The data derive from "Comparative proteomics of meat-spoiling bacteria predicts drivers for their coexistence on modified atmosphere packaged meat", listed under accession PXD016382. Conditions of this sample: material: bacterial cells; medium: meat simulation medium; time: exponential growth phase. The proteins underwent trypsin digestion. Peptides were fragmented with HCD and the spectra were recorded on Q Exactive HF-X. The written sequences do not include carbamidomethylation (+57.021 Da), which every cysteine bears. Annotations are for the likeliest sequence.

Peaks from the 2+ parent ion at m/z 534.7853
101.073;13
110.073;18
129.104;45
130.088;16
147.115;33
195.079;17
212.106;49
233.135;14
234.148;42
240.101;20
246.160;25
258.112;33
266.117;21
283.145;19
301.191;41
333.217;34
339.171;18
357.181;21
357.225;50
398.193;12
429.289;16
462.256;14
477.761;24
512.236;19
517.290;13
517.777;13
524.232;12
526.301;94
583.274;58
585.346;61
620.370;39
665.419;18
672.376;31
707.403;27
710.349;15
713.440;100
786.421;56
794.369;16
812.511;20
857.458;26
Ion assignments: 195.08 is b2-NH3; 212.11 is b2; 246.16 is y2; 266.12 is b3-NH3; 283.15 is b3; 477.76 is y9^2; 585.35 is y5; 672.38 is y6; 786.42 is y7; 857.46 is y8
Proposed peptides:
#1 NPANSPIEAR | 0.99
Mods: none
Elemental formula: C44H73N15O16
Calculated monoisotopic mass: 1067.5360 Da
Explained intensity: 27%
Bond coverage: 6 of 9
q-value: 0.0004
Precursor neutral mass: 1067.556 Da
Residues whose order the peaks leave open: P6-E8, A9-R10
Probable second peptide in the scan: M(ox)IHNAPNTSSSIVSK, 3+, precursor 534.61. Ions: 147.12 is y1; 234.15 is y2; 333.22 is y3; 398.19 is b3; 512.24 is b4; 583.27 is b5; 620.37 is y6; 707.40 is y7; 794.37 is b7